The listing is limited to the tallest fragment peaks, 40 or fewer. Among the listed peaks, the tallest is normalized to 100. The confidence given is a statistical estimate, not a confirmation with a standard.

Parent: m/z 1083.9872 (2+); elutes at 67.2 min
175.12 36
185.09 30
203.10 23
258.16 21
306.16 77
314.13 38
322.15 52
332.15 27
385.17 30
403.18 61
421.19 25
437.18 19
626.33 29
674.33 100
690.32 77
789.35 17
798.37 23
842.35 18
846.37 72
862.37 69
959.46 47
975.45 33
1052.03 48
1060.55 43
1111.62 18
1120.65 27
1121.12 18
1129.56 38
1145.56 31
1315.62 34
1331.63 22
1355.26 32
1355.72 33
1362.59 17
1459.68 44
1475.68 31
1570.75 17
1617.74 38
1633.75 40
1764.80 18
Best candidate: TTEAM(+15.99)GTGSGEGLLGDGPVDMR
Match confidence: fairly confident, 95%
Other contenders: TTEAMGTGSGEGLLGDGPVDM(+15.99)R [doubtful, 5%]
Too few site-determining ions to place the modification firmly.
Elemental formula: C86H143N25O36S2; Calculated mass: 2165.9569 Da; Mass error: +1.4 ppm; Matched intensity: 51%; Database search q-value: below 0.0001; Protein match: Transcriptional repressor p66 alpha (Gatad2a, Q8CHY6); Species: Mus musculus; Measured neutral mass: 2165.960 Da; Stretches of unproven order: G6-T7, G8-S9, G10-E11, G12-L13, G17-V19
Interpreted peaks (top candidate): 175.12 [y1], 185.09 [b2-H2O], 203.10 [b2], 306.16 [y2], 314.13 [b3-H2O], 332.15 [b3], 385.17 [b4-H2O], 403.18 [b4], 421.19 [y3], 674.33 [y6], 789.35 [y7], 846.37 [y8], 959.46 [y9], 1129.56 [y11], 1315.62 [y13], 1459.68 [y15], 1617.74 [y17], 1764.80 [y18]

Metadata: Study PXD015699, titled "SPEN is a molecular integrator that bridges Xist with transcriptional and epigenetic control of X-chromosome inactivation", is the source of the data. In terms of species, the sample is from Mus musculus. Sample details: material: nuclear extract; extract: GFP-trap immunoprecipitate. Protease used: trypsin. The fragmentation method was HCD, and the measurements were made on Q Exactive HF-X.